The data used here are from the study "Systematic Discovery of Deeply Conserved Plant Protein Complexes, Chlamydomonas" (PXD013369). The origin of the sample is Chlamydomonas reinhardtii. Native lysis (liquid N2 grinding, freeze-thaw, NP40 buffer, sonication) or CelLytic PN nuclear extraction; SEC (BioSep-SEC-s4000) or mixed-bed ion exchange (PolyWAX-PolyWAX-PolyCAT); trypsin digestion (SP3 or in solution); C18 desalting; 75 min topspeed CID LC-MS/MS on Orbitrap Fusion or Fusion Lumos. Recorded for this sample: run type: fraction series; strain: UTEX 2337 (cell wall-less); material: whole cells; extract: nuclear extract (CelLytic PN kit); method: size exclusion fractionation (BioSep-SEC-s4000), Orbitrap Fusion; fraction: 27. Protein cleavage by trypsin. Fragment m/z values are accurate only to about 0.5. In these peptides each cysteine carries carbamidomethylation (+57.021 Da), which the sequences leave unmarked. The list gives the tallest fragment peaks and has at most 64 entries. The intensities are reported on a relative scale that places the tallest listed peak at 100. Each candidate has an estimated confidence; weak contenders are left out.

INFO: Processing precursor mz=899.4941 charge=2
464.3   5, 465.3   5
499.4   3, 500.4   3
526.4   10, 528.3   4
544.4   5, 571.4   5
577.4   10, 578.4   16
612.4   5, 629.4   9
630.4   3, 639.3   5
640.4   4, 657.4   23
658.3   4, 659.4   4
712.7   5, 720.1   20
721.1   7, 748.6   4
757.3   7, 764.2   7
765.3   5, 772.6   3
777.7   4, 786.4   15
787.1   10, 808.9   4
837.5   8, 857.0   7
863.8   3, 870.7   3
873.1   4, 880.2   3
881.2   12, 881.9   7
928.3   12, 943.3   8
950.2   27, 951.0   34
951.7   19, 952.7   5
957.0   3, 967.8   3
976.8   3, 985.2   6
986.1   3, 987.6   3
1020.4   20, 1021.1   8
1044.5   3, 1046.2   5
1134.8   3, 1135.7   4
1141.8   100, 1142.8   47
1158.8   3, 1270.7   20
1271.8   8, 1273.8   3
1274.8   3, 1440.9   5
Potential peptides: {"LLMGLEPGSQLELELR": "99%"}
Modified residues: none
Elemental formula: C79H136N20O25S
Explained intensity: 41%
Cleavages seen: 7 of 15
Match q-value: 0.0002
Ions assigned: 772.6 y6; 987.6 y8 +SQ; 1044.5 y9 +G; 1141.8 y10 +P; 571.4 y10(2+); 1270.7 y11 +E; 1440.9 y13 +GL; 786.4 y14(2+) +M; 528.3 b5; 657.4 b6 +E; 639.3 b6-H2O; 500.4 a5; 629.4 a6; 658.3 b6 13C; 1142.8 y10 13C; 1271.8 y11 13C